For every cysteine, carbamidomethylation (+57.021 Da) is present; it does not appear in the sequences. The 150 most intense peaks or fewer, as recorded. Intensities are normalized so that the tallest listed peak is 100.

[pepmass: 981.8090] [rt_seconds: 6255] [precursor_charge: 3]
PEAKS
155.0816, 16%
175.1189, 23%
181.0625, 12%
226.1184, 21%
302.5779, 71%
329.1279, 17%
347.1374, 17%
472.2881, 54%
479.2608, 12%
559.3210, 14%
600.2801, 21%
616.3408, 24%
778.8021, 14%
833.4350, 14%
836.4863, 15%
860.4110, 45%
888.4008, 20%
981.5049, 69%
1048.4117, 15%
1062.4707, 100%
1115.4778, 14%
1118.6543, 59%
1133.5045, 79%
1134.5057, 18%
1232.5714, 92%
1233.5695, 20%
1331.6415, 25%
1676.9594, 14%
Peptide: CSVLQWNPDVATQLVVASDEDGSPSLR, fairly confident, 90%
Modifications: only the fixed ones
Monoisotopic mass: 2942.4080 Da
Explained intensity: 60%
Bonds covered: 11 of 26
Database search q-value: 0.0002
Taxon: Cajanus cajan
Peak identities:
m/z 175.1189: y1
m/z 472.2881: y4
m/z 559.3210: y5
m/z 616.3408: y6
m/z 860.4110: y8
m/z 1062.4707: y10
m/z 1133.5045: y11
m/z 1232.5714: y12
m/z 1331.6415: y13
m/z 347.1374: b3
m/z 888.4008: b7
m/z 329.1279: b3-H2O
m/z 1134.5057: y11 13C
m/z 1233.5695: y12 13C

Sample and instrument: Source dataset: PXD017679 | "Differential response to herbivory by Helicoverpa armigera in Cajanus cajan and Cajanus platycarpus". Source species: Cajanus cajan. The digesting enzyme was trypsin. The experiment used Q Exactive HF as its mass spectrometer.